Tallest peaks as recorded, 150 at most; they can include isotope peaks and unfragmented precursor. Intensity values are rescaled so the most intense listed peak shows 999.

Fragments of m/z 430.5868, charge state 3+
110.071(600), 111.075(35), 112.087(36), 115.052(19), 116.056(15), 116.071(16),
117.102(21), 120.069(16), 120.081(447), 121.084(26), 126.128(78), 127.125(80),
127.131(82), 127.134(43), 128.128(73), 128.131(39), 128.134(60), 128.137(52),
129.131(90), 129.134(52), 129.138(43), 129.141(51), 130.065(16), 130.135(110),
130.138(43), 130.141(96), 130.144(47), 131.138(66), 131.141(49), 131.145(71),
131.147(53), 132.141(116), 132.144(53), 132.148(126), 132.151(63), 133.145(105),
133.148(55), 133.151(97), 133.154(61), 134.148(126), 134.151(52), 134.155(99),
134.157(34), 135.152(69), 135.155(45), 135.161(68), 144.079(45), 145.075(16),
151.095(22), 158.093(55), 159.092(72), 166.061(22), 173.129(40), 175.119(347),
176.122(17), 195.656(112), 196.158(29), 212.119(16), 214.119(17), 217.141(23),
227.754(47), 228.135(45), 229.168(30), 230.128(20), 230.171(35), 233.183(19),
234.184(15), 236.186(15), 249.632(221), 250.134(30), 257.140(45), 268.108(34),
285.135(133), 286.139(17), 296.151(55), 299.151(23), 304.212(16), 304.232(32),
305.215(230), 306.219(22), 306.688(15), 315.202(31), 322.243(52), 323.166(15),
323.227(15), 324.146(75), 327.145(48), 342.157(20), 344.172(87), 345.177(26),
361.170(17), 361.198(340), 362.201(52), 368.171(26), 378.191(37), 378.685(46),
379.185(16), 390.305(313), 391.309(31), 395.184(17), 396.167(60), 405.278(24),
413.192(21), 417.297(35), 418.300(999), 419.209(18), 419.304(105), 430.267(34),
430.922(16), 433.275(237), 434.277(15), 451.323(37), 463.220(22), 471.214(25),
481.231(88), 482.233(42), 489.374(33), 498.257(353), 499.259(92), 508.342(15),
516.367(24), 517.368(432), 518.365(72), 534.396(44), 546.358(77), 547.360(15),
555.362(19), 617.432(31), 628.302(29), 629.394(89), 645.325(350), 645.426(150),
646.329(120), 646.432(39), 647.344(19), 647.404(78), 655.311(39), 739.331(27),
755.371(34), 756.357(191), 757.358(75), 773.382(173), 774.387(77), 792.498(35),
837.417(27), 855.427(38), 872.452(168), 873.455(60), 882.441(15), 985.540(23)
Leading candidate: [+304.2071]-IVQFHWR - 99%
Chemical formula: C56[13C]7H93N15[15N]2O12
Monoisotopic mass: 1288.7365 Da
Explained intensity: 82%
Bond coverage: 6 of 6
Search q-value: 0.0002
Protein: FMR1-interacting protein NUFIP1 (NUFIP1, Q9UHK0)
Fragment ions: [(418.300, "b1"), (110.071, "Imm-H"), (120.081, "Imm-F"), (517.368, "b2"), (498.257, "y3"), (645.325, "y4"), (175.119, "y1"), (361.198, "y2"), (390.305, "a1"), (305.215, "whole tag"), (249.632, "y3++"), (756.357, "y5-NH3"), (773.382, "y5"), (872.452, "y6"), (645.426, "b3"), (285.135, "internal-FH"), (132.148, "reporter ion"), (134.148, "reporter ion"), (646.329, "y4 isotope"), (132.141, "reporter ion"), (130.135, "reporter ion"), (419.304, "b1 isotope"), (133.145, "reporter ion"), (134.155, "reporter ion"), (133.151, "reporter ion"), (130.141, "reporter ion"), (499.259, "y3 isotope"), (129.131, "reporter ion"), (481.231, "y3-NH3"), (344.172, "y2-NH3"), (127.131, "reporter ion"), (127.125, "reporter ion"), (126.128, "reporter ion"), (774.387, "y5 isotope"), (324.146, "internal-HW"), (757.358, "y5-NH3 isotope"), (128.128, "reporter ion"), (159.092, "Imm-W"), (131.145, "reporter ion"), (135.152, "reporter ion"), (135.161, "reporter ion"), (131.138, "reporter ion"), (132.151, "reporter ion"), (133.154, "reporter ion"), (873.455, "y6 isotope"), (128.134, "reporter ion"), (158.093, "y1-NH3"), (296.151, "internal-HW-CO"), (133.148, "reporter ion"), (131.147, "reporter ion"), (132.144, "reporter ion"), (134.151, "reporter ion"), (128.137, "reporter ion"), (129.134, "reporter ion"), (362.201, "y2 isotope"), (129.141, "reporter ion"), (131.141, "reporter ion"), (130.144, "reporter ion"), (378.685, "y5-NH3++"), (228.135, "internal-VQ"), (257.140, "internal-FH-CO"), (135.155, "reporter ion"), (127.134, "reporter ion"), (129.138, "reporter ion"), (130.138, "reporter ion"), (482.233, "y3-NH3 isotope"), (646.432, "b3 isotope"), (128.131, "reporter ion"), (855.427, "y6-NH3"), (112.087, "Imm-R-NH3"), (792.498, "b4"), (111.075, "Imm-H isotope"), (134.157, "reporter ion"), (489.374, "a2"), (617.432, "a3"), (391.309, "a1 isotope"), (250.134, "y3++ isotope"), (628.302, "y4-NH3"), (345.177, "y2-NH3 isotope"), (121.084, "Imm-F isotope"), (471.214, "internal-FHW"), (306.219, "whole tag isotope"), (413.192, "internal-QFH"), (176.122, "y1 isotope"), (286.139, "internal-FH isotope"), (379.185, "y5-NH3++ isotope"), (323.166, "y4++")]

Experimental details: Taxonomy: Homo sapiens. Protease for the digest: trypsin. Acquired with HCD fragmentation.